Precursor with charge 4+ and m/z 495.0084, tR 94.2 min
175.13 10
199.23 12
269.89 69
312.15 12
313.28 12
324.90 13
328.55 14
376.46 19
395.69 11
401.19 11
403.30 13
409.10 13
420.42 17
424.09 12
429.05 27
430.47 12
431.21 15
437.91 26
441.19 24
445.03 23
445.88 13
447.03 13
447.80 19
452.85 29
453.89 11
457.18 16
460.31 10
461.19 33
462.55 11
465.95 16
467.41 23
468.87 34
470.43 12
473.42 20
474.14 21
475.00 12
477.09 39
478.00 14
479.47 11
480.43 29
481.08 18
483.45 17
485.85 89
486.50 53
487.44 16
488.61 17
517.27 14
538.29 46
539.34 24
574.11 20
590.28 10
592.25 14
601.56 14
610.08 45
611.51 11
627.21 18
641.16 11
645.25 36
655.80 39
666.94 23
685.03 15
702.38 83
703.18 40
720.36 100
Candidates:
1. [TMT6plex]-C[Carbamidomethyl]ALALWHTWAPEHR, confident, 99%
Monoisotopic mass: 1976.0042 Da | Precursor mass error: +0.1 ppm | Share of listed intensity explained: 37% | Precursor neutral mass: 1976.004 Da | Order not shown by the fragments: C1-A2, H7-W9
Marked peaks: 175.13 y(1), 269.89 y(4)++, 312.15 y(2), 441.19 y(3), 461.19 b(2), 468.87 y(11)+++, 517.27 y(8)++, 538.29 y(4), 592.25 y(5)-NH3 or b(8)++, 610.08 y(9)++, 645.25 b(4), 666.94 y(10)++, 685.03 b(9)++, 702.38 y(11)++, 720.36 b(10)++

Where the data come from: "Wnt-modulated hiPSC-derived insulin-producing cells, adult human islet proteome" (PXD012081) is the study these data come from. The analysed material came from Homo sapiens. Sample details: run type: fraction series; material: hiPSC-derived pancreatic endocrine cells and adult pancreatic islets (mixed in TMT pool); extract: basic pH reversed-phase peptide fraction. For digestion, trypsin was used. Recorded with CID fragmentation (instrument: Orbitrap Fusion). Expect fragment mass errors of up to 0.5 m/z.